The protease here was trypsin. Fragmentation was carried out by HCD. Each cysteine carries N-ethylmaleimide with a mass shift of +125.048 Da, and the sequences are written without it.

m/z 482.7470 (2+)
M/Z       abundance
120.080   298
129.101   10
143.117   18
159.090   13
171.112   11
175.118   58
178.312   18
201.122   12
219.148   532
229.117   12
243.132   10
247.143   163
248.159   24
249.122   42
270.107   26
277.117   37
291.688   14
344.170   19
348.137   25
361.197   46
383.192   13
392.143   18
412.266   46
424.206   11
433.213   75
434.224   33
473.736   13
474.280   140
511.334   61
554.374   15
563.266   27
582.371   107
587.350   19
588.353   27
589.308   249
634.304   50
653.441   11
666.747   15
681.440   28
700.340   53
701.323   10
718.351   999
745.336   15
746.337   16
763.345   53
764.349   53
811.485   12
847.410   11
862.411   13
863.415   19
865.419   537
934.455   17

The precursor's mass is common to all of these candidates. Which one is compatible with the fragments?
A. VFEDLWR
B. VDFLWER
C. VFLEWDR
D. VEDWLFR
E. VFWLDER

The answer is A.

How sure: firm
Marked peaks:
y1 175.118
y2 361.197
y3 474.280
y4 589.308
y5 718.351
y6 865.419
y6 2+ 433.213
b2 247.143
y2-NH3 344.170
y5-H2O 700.340
y5-NH3 701.323
y6-H2O 847.410
y6-H2O 2+ 424.206
a2 219.148
precursor-H2O 2+ 473.736
internal DL-CO 201.122
internal DL 229.117
internal FE-CO 249.122
internal FE 277.117
internal FED 392.143
imm(F) 120.080
imm(W) 159.090
Probably co-isolated: RAAIVAVEAEGETK (3+), giving y2 248.159, b4 412.266, y4 434.224, b5 511.334, y5 563.266, b6 582.371, y6 634.304, b7 681.440, y7 763.345, y8 862.411